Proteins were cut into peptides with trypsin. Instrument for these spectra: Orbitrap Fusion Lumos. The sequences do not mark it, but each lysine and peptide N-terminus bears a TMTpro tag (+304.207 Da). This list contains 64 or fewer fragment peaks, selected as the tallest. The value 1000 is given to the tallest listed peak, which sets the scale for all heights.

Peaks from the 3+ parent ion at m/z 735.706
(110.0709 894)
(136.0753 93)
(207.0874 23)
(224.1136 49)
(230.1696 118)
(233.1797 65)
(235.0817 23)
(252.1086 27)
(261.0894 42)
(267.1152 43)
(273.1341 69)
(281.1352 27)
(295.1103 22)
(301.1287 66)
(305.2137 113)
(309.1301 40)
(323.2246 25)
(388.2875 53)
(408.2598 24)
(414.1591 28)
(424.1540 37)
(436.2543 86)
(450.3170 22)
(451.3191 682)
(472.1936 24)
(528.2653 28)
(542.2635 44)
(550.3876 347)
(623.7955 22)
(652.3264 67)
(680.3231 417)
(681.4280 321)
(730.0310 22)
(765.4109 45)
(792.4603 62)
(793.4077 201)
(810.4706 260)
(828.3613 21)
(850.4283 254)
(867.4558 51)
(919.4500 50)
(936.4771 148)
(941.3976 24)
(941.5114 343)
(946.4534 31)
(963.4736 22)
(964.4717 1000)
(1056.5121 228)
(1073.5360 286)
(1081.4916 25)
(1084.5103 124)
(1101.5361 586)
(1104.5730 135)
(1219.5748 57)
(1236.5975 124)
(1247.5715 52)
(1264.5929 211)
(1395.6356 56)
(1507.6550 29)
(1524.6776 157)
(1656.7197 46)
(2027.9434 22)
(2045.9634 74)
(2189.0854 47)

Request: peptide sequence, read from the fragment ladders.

With a charge of 3+, the precursor at m/z 735.706 amounts to 2204.096 Da as a neutral molecule.

y series, reading in from the C-terminus, initial value water plus a proton (19.018):
y1 451.3191: +432.3013 = K(+304.21)
y2 550.3876: +99.0685 = V
y3 681.4280: +131.0404 = M
y4 810.4706: +129.0426 = E
y5 941.5114: +131.0408 = M
y6 1104.5730: +163.0616 = Y
Intact peptide (MH+) less the final y ion: 1100.53 = a stretch that the mass alone does not identify

b ladder from the N-terminus, baseline proton = 1.007:
b1 436.2543: +435.2470 = M with the terminal +304.21
b3 680.3231: +244.0688 = tentatively D + E, or M(+15.99) + P, order unknown
b4 793.4077: +113.0846 = L/I
b5 850.4283: +57.0206 = G
b6 964.4717: +114.0434 = N
b7 1101.5361: +137.0644 = H
b8 1264.5929: +163.0568 = Y
b9 1395.6356: +131.0427 = M
b10 1524.6776: +129.0420 = E
Subtracting water and the last b ion from MH+: 662.42 = a stretch that the mass alone does not identify

That gives M[244.0688 Da]LGNHYMEMVK; these steps do not settle the rest. L is written for L/I.

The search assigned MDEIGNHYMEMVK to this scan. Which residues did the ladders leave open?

- DE: calculated 244.070, observed 244.0688
Peptide mass: 2204.093 Da (calculated).

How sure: 99%
Marked peaks: 110.0709: immonium H, 136.0753: immonium Y, 224.1136: int(NH-CO), 252.1086: int(NH), 261.0894: int(ME), 267.1152: int(YM-CO), 273.1341: int(HY-CO), 295.1103: int(YM), 301.1287: int(HY), 305.2137: cleaved tag, 309.1301: int(GNH), 408.2598: a1, 424.1540: int(YME), 436.2543: b1, 451.3191: y1, 472.1936: int(GNHY), 542.2635: b7-H2O^2, 550.3876: y2, 623.7955: b8-H2O^2, 652.3264: a3, 680.3231: b3, 681.4280: y3, 730.0310: parent-NH3^3, 765.4109: a4, 792.4603: y4-H2O, 793.4077: b4, 810.4706: y4, 828.3613: b11^2, 850.4283: b5, 936.4771: a6, 941.5114: y5, 946.4534: b6-H2O, 964.4717: b6, 1073.5360: a7, 1084.5103: b7-NH3, 1101.5361: b7, 1104.5730: y6, 1236.5975: a8, 1247.5715: b8-NH3, 1264.5929: b8, 1395.6356: b9, 1507.6550: b10-NH3, 1524.6776: b10